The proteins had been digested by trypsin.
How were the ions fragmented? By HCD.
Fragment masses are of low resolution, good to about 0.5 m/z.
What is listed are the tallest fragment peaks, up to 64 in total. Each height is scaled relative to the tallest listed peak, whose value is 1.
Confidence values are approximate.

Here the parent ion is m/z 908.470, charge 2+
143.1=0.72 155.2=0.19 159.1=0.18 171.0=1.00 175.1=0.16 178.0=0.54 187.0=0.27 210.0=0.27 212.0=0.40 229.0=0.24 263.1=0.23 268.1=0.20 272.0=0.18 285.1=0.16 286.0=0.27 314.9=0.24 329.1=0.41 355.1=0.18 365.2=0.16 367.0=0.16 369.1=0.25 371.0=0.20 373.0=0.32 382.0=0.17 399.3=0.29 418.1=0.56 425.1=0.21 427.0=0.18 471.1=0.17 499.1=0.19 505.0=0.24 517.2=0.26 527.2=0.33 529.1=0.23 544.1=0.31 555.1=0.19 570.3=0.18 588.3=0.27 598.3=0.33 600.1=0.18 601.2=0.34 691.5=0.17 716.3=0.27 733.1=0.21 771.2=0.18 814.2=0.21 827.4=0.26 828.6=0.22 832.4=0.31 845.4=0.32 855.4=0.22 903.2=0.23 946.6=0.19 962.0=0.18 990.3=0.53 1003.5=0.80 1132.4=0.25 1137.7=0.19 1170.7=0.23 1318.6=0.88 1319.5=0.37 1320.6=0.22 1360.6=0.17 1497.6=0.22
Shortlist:
1) AVLDVGEEGTEGAAVTGIK, probability 0.99
Mods: none
Cleavages seen: 11 of 18
Residues whose order the peaks leave open: A1-V2, L3-V5, G12-A13, T16-K19
Annotated peaks: 418.1 y4 | 517.2 y5 | 588.3 y6 | 716.3 y8 | 845.4 y9 | 946.6 y10 | 1003.5 y11 | 1132.4 y12 | 1318.6 y14 | 171.0 b2 | 555.1 b6 | 570.3 y6-H2O | 827.4 y9-H2O | 143.1 a2 | 1319.5 y14+i